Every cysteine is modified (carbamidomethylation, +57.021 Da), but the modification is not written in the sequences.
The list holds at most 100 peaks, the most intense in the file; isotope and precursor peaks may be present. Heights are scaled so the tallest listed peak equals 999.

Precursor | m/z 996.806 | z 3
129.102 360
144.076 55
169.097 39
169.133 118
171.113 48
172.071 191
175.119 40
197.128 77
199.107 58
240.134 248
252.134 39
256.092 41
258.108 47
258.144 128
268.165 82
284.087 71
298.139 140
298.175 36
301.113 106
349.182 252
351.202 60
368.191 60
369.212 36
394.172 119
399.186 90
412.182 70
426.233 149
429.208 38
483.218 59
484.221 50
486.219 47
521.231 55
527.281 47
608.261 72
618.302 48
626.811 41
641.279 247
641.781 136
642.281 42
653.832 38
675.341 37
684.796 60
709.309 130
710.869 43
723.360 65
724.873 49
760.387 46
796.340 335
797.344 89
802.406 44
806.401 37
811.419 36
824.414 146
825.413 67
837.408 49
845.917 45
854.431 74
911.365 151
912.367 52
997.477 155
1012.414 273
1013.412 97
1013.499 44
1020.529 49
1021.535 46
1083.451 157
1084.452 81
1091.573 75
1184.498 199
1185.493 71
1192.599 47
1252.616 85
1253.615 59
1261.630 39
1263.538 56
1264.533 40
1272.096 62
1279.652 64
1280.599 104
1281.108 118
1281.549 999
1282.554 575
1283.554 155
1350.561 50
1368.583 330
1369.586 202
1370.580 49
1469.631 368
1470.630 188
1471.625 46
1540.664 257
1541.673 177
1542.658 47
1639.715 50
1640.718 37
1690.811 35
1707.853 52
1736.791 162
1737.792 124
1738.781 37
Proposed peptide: (+43.01)-QEKPAEKPAETPVATSPTATDSTSGDSSR, probability 0.99
Modifications: carbamylation on the N-terminus; Chemical formula: C121H198N36O52; Intensity explained: 82%; Bonds covered: 20 of 28; Protein: UV excision repair protein RAD23 homolog B (RAD23B, P54727); Protein's organism: Homo sapiens; Measured neutral mass: 2987.396 Da
Annotated peaks:
175.12	y1
349.18	y3
521.23	y5
608.26	y6
709.31	y7
796.34	y8
911.37	y9
1012.41	y10
1083.45	y11
1184.50	y12
1281.55	y13
641.28	y13^2
1368.58	y14
684.80	y14^2
1469.63	y15
1540.66	y16
1736.79	y18
1280.60	y26^2
172.07	b1
301.11	b2
429.21	b3
854.43	b7
1252.62	b11
626.81	b11^2
675.34	b12^2
724.87	b13^2
760.39	b14^2
1707.85	b16
1263.54	y13-18
1350.56	y14-18
1272.10	y26-17^2
284.09	b2-17
412.18	b3-17
837.41	b7-17
618.30	b11-17^2
802.41	b15-17^2
1690.81	b16-17
845.92	b16-17^2
144.08	a1
169.10	PA internal
169.13	PV-28 internal
171.11	VA internal
197.13	PV internal
199.11	TP internal
240.13	EK-18 internal
258.14	EK internal
268.17	PVA internal
298.14	PAE internal
298.18	TPV internal
369.21	TPVA internal
399.19	PAET internal
426.23	EKPA internal
486.22	PTATD internal
641.78	y13^2 isotope
642.28	y13^2 2nd isotope
797.34	y8 isotope
912.37	y9 isotope
1013.41	y10 isotope
1084.45	y11 isotope
1185.49	y12 isotope
1253.62	b11 isotope
1264.53	y13-18 isotope
1281.11	y26^2 isotope
1282.55	y13 isotope
1283.55	y13 2nd isotope
1369.59	y14 isotope
1370.58	y14 2nd isotope
1470.63	y15 isotope
1471.63	y15 2nd isotope
1541.67	y16 isotope
1737.79	y18 isotope
1738.78	y18 2nd isotope

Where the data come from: The sample analysed here came from Homo sapiens. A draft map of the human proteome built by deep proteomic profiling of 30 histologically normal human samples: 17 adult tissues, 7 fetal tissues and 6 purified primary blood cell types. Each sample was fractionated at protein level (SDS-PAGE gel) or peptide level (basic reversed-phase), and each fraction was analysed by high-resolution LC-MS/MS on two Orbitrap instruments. Sample details: clinical group: histologically normal; time: fetal; material: testis; extract: basic reversed-phase peptide fractionation; method: basic reversed-phase fractionation, LTQ Orbitrap Elite; fraction: 04. Proteolysis was carried out with trypsin. Acquired with HCD fragmentation.